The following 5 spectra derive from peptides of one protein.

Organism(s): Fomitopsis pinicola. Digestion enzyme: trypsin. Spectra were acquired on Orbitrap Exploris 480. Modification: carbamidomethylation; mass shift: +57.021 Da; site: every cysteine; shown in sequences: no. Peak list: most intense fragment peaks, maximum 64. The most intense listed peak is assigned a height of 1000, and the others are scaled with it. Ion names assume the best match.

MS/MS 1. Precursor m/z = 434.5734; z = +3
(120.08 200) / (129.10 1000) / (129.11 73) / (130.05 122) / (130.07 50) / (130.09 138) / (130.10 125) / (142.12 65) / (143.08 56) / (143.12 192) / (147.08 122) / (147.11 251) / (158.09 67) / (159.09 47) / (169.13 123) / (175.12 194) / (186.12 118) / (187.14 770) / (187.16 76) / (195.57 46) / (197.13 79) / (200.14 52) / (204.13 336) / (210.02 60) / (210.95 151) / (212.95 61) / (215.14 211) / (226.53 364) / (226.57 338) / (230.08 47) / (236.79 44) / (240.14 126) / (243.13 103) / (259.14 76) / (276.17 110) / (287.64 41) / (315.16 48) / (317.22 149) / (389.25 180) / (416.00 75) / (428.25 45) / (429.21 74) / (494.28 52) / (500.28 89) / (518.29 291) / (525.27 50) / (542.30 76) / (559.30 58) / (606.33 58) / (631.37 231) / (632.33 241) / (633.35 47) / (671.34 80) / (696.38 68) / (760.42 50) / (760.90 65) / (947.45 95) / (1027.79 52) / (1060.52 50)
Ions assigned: immonium R 129.11; y1-NH3 158.09; y1 175.12; y3-H2O²⁺ 186.12; b2 200.14; y2-NH3 259.14; y2 276.17; y3 389.25; y7-H2O²⁺ 428.25; b4 429.21; y8²⁺ 494.28; y4-H2O 500.28; y4 518.29; b5-NH3 525.27; b5 542.30; y5 631.37; b6 671.34; y6 760.42
Candidates:
1. AKDNLELELTR, probability 99%

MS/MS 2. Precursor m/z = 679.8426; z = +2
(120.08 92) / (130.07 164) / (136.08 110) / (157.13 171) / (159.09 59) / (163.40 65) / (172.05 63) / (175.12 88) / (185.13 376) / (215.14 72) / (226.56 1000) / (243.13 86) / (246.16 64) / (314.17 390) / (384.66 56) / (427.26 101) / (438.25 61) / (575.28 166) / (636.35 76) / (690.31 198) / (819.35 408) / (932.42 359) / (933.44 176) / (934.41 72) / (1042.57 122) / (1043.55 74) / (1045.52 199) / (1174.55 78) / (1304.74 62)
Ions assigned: a2 157.13; y1 175.12; b2 185.13; internal EL-CO 215.14; internal EL 243.13; y2 246.16; b3 314.17; b4 427.26; y5 575.28; y6 690.31; y7 819.35; y8 932.42; y9 1045.52; y10 1174.55
Candidates:
1. LAELLEDEAEAR, probability 99%

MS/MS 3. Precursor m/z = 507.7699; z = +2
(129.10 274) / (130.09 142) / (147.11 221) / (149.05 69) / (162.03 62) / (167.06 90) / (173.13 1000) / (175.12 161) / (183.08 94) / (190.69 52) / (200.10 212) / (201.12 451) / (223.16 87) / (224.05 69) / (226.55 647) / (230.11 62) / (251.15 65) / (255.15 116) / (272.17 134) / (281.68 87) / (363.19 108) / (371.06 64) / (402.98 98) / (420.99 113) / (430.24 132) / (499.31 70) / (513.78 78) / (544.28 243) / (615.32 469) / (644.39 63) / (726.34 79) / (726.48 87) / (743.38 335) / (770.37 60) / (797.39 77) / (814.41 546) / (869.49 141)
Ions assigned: a2 173.13; y1 175.12; internal AQ 200.10; b2 201.12; y2-NH3 255.15; y2 272.17; y7-H2O²⁺ 363.19; y4 430.24; y5 544.28; y6 615.32; b8-NH3 726.34; b8 743.38; y8-NH3 797.39; y8 814.41
Candidates:
1. SLAQANGTPR, probability 99%

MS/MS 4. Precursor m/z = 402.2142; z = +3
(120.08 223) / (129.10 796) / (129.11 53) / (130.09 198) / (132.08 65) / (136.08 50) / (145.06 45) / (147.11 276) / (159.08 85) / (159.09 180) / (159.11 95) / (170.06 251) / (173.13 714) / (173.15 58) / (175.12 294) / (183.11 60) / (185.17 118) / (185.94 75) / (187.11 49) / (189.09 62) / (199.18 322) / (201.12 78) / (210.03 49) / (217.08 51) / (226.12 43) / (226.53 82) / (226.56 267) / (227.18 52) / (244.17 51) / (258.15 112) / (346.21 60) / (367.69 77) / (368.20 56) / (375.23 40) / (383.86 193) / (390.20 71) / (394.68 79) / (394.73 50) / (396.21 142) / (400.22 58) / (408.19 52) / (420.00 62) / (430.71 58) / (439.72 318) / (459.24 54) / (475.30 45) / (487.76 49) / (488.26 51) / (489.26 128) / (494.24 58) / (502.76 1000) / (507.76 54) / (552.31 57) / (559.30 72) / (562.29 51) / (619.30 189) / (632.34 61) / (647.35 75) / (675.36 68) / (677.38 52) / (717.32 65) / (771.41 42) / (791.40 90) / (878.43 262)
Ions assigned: immonium R 129.11; a2 173.13; y1 175.12; b2-H2O 183.11; b2 201.12; y3 375.23; p-H2O³⁺ 396.21; y7²⁺ 459.24; y8-NH3²⁺ 494.24; y8²⁺ 502.76; y9²⁺ 559.30; y5 632.34; y6-NH3 771.41
Candidates:
1. SLSEREQSIR, probability 99%
Probably mixed in: LIVSGSGDKTAR, 3+, precursor 401.89. Ions: b2 227.18; y4 475.30; y6 647.35; y8 791.40; y9 878.43

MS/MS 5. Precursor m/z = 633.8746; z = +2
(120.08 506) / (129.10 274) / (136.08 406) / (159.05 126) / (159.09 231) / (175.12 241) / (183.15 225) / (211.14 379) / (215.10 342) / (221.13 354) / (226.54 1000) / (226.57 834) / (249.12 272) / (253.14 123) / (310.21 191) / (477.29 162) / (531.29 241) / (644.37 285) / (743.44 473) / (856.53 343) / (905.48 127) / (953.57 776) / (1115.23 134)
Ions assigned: y1 175.12; b2 215.10; internal VPL 310.21; y8²⁺ 477.29; y4 531.29; y5 644.37; y6 743.44; y7 856.53; y8 953.57
Candidates:
1. VDVPLVLDQLR, probability 99%

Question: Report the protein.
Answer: Nonmuscle myosin heavy chain b (DAEQUDRAFT_732373, A0A165LNU6, Daedalea quercina).